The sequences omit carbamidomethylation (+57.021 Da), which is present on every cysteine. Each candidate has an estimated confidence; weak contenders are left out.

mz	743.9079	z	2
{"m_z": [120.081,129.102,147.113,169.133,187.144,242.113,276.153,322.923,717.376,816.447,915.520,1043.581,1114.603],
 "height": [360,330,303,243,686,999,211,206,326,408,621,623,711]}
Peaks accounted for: 147.113 is y1 +K | 276.153 is y2 +E | 717.376 is y6 | 816.447 is y7 +V | 915.520 is y8 +V | 1043.581 is y9 +Q | 1114.603 is y10 +A | 129.102 is y1-H2O | 242.113 is b3-H2O
Rank 1: ASTIAQVVNVLDEK [high, 99%]
Mods: none
Chemical formula: C64H111N17O23
Calculated monoisotopic mass: 1485.8039 Da
Error: -1.8 ppm
Matched intensity: 75%
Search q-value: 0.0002
Source protein: ATP synthase subunit alpha, chloroplastic (atpA, A0T0P4)
Measured neutral mass: 1485.801 Da
Order not shown by the fragments: A1-I4, N9-D12

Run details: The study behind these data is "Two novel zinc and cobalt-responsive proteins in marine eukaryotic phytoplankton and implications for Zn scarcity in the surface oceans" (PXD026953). Proteins were cut into peptides with trypsin. What were the spectra measured on? Q Exactive.